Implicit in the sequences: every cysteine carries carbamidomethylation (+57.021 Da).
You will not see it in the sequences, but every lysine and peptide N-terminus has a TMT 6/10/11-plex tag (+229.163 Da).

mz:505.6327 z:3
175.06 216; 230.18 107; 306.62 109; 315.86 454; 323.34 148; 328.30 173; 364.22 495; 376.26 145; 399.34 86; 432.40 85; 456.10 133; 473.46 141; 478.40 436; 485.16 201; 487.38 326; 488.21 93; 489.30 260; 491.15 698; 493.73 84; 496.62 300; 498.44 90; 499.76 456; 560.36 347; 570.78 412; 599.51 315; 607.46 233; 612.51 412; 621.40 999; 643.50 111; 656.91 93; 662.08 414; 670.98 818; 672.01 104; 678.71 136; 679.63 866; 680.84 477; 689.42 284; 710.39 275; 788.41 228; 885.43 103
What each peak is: 175.06 [y1], 364.22 [b4^2+], 478.40 [b6^2+], 489.30 [y4], 499.76 [p-18^3+], 560.36 [y5], 570.78 [b8^2+], 612.51 [b3], 621.40 [b9^2+], 662.08 [b10-18^2+], 670.98 [b10^2+], 689.42 [y6], 710.39 [b4-17], 788.41 [y7], 885.43 [y8-18]
Assignment: ILRDVEANTVR (confident, 99%)
Error: -1.1 ppm; Explained intensity: 52%; Bond coverage: 8 of 10; From protein: Rap guanine nucleotide exchange factor 4 (Rapgef4, Q9EQZ6); Taxon: Mus musculus; Observed mass: 1513.876 Da; Order not shown by the fragments: I1-R3

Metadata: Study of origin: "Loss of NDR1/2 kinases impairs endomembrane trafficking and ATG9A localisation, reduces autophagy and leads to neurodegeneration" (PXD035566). The sample was sourced from Mus musculus. For digestion, trypsin was used. For these measurements the instrument was Orbitrap Eclipse and fragmentation was done by CID. Fragment tolerance: 0.5 m/z.